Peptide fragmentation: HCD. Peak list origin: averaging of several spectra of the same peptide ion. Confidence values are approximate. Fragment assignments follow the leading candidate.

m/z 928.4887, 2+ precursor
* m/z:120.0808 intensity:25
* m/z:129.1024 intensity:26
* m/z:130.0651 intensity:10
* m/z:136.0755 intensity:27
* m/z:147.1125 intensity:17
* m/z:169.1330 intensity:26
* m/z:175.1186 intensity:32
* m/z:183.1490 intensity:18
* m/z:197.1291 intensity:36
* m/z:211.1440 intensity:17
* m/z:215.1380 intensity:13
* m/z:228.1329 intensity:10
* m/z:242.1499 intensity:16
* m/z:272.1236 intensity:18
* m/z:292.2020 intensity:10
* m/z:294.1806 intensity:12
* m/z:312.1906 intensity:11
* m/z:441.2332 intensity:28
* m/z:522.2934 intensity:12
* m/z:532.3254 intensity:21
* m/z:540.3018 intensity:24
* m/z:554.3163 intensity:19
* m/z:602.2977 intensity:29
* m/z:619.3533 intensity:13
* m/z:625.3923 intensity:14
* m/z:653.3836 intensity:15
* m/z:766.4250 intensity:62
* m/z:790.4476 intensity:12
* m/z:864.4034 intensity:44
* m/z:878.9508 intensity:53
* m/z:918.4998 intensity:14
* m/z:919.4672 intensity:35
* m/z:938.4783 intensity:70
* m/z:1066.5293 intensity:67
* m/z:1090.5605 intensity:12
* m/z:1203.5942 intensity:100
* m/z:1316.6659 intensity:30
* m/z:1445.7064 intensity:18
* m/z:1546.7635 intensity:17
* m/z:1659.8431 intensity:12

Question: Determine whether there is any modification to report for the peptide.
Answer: Modifications to report: none.

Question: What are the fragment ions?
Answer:
- y1+, 175.1186
- y4+, 532.3254
- y5+, 619.3533
- y6+, 766.4250
- y8+, 938.4783
- y9+, 1066.5293
- y10+, 1203.5942
- y10++, 602.2977
- y11+, 1316.6659
- y12+, 1445.7064
- y13+, 1546.7635
- y14+, 1659.8431
- y15++, 878.9508
- b2+, 197.1291
- b5+, 540.3018
- b6+, 653.3836
- b7+, 790.4476
- b8+, 918.4998
- b10+, 1090.5605
- b3-H2O+, 292.2020
- b5-H2O+, 522.2934
- a2+, 169.1330
- a6+, 625.3923
- p-H2O++, 919.4672
- int. PL-CO, 183.1490
- int. PL, 211.1440
- int. LT, 215.1380
- int. PLT-H2O, 294.1806
- int. PLT, 312.1906
- int. PLTE, 441.2332
- int. PLTEI, 554.3163
- F immonium, 120.0808

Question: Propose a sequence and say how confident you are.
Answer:
- VPLTEIHQGDFSPLFR (0.99)

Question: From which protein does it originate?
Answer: Sensor histidine kinase EnvZ (envZ, P0AEJ4), residues 147 to 162.